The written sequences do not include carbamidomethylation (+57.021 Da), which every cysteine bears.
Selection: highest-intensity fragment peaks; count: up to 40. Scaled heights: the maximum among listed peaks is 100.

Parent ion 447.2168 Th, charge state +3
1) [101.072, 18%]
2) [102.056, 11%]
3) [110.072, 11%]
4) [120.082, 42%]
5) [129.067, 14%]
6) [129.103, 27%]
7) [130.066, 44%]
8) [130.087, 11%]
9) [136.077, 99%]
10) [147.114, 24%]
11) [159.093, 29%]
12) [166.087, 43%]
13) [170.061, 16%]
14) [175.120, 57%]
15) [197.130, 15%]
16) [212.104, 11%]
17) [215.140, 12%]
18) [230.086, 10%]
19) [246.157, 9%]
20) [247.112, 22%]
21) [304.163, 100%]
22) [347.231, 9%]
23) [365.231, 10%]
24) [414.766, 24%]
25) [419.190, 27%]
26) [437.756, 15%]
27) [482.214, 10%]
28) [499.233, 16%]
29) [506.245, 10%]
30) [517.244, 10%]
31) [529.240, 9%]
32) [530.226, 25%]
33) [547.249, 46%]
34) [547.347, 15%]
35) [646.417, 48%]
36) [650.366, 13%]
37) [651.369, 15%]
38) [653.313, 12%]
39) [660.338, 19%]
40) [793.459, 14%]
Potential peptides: {"QTWTYLQDER": "99%"}
Monoisotopic mass: 1338.6204 Da
Error: +6.1 ppm
Share of listed intensity explained: 49%
Species: Homo sapiens
Residues the ladder does not order: Q1-T4
Peak annotations:
a1: 101.072
imm E: 102.056
imm Y: 136.077
imm W: 159.093
y1: 175.120
b2-H2O: 212.104
y2: 304.163
y3: 419.190
b4-H2O: 499.233
b4: 517.244
y4-H2O: 529.240
y4-NH3: 530.226
y4: 547.249
y5: 660.338

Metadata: This one is from Homo sapiens. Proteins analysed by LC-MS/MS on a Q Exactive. Sample details: method: Q Exactive, LC-MS/MS. Peptides were generated by digestion with trypsin. The peptide ions were fragmented by HCD.